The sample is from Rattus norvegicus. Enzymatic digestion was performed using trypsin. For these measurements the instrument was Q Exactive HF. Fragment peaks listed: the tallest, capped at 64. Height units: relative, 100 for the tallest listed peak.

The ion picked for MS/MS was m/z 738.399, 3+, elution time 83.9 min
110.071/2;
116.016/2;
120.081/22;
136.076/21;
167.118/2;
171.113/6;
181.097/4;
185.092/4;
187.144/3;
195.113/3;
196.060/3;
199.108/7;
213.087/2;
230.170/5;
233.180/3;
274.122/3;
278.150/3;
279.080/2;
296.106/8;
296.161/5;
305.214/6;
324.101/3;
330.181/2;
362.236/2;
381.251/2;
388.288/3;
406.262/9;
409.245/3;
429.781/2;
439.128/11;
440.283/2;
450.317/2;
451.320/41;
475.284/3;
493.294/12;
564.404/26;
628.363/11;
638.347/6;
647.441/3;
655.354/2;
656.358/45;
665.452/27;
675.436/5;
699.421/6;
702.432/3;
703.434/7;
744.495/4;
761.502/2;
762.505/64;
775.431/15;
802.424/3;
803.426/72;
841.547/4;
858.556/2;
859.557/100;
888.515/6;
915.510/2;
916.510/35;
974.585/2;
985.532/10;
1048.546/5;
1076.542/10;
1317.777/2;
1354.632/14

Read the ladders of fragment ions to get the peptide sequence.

Since the precursor at m/z 738.399 has charge 3+, its neutral mass is 2212.175 Da.

In the y series, reading runs from the C-terminus and begins at water plus a proton (19.018):
y1 451.320: +432.302 = K(+304.21)
y2 564.404: +113.084 = L/I
y3 665.452: +101.048 = T
y4 762.505: +97.053 = P
y5 859.557: +97.052 = P
y6 974.585: +115.028 = D
Final y -> MH+: 1238.60 = a gap that this step does not resolve

The b-ion series, read from the N-terminus, with a start of 1.007 (one proton):
b1 406.262: +405.255 = T with the terminal +304.21
b2 493.294: +87.032 = S
b3 656.358: +163.064 = Y
b4 803.426: +147.068 = F
b5 916.510: +113.084 = L/I
b6 1076.542: +160.032 = C(+57.02)
b8 1354.632: +278.090 = a gap (could be D + Y, or F + M, or M + M(+15.99), in either order)

From b 1076.542, y 974.585 and the neutral mass: 163.06 = Y

For the matched peptide, (tmtpro)-TSYFLC(cam)YDPPTIK(tmtpro), the calculated mass is 2212.174 Da. Caveat: nothing in these steps tells L from I.

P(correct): 0.99
Ions assigned: immonium F = 120.081, immonium Y = 136.076, internal PP-CO = 167.118, internal PT-CO = 171.113, internal PT-H2O = 181.097, internal DP-CO = 185.092, internal PP = 195.113, internal PT = 199.108, internal DP = 213.087, internal LC(cam) = 274.122, internal PPT-H2O = 278.150, internal C(cam)Y-CO = 296.106, internal PPT = 296.161, tag ion = 305.214, internal C(cam)Y = 324.101, b1 = 406.262, internal PPTI = 409.245, internal C(cam)YD = 439.128, y1 = 451.320, b2-H2O = 475.284, b2 = 493.294, y2 = 564.404, a3 = 628.363, b3-H2O = 638.347, y3-H2O = 647.441, b3 = 656.358, y3 = 665.452, y4-H2O = 744.495, y4 = 762.505, a4 = 775.431, b4 = 803.426, y5-H2O = 841.547, y5 = 859.557, a5 = 888.515, b5 = 916.510, y6 = 974.585, a6 = 1048.546, b6 = 1076.542, b8 = 1354.632